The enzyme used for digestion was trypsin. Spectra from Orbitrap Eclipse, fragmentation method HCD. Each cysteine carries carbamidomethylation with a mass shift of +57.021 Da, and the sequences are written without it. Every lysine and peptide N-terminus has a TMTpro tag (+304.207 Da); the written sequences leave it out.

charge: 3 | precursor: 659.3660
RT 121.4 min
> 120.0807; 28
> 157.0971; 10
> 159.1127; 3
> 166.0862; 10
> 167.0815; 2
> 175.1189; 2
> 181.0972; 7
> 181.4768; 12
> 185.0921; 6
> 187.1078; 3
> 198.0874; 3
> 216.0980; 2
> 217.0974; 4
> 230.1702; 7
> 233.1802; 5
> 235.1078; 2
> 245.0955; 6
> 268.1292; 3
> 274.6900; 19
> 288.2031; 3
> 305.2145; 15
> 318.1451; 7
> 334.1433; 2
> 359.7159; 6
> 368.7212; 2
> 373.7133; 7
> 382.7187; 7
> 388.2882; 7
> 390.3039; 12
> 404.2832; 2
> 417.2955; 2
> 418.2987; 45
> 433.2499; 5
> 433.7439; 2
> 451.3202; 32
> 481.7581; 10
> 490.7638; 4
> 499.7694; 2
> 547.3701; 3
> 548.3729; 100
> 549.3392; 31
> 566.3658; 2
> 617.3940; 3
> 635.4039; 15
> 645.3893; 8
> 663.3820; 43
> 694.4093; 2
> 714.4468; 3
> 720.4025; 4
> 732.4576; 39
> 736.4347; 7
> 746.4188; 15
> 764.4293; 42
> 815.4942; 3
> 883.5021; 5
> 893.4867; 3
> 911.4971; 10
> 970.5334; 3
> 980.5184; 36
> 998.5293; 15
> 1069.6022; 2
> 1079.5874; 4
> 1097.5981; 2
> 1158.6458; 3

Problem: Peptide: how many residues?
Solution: The peptide is 12 residues long.

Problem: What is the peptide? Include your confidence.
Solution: IMNTFSVM(ox)PSPK
P(correct): 99%

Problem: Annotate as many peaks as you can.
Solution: 548.37 = y2 | 418.30 = b1 | 663.38 = b3 | 764.43 = b4 | 732.46 = y4 | 980.52 = b6-H2O | 451.32 = y1 | 549.34 = b2 | 120.08 = F immonium | 274.69 = y2^2+ | 305.21 = cleaved tag | 746.42 = b4-H2O | 635.40 = y3 | 998.53 = b6 | 390.30 = a1 | 911.50 = b5 | 157.10 = internal-PS-CO | 736.43 = a4 | 185.09 = internal-PS | 245.10 = internal-M(ox)P | 883.50 = a5 | 1079.59 = b7-H2O | 217.10 = internal-FS-H2O | 815.49 = y5-CH4SO | 970.53 = a6 | 617.39 = y3-H2O | 893.49 = b5-H2O | 159.11 = internal-SV-CO | 187.11 = internal-SV | 714.45 = y4-H2O | 198.09 = internal-NT-H2O | 1097.60 = b7 | 167.08 = internal-PS-H2O | 334.14 = internal-SVM(ox) | 235.11 = internal-FS | 216.10 = internal-NT | 1069.60 = a7

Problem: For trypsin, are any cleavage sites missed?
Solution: Missed sites: 0.

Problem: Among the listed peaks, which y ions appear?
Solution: y1, y2, y3 and y4.

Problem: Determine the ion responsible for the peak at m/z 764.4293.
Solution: Assignment for m/z 764.4293: b4, i.e. the first 4 residues (IMNT), charge 1+.

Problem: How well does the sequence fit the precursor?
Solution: The calculated m/z is 659.3662, so the error is -0.3 ppm.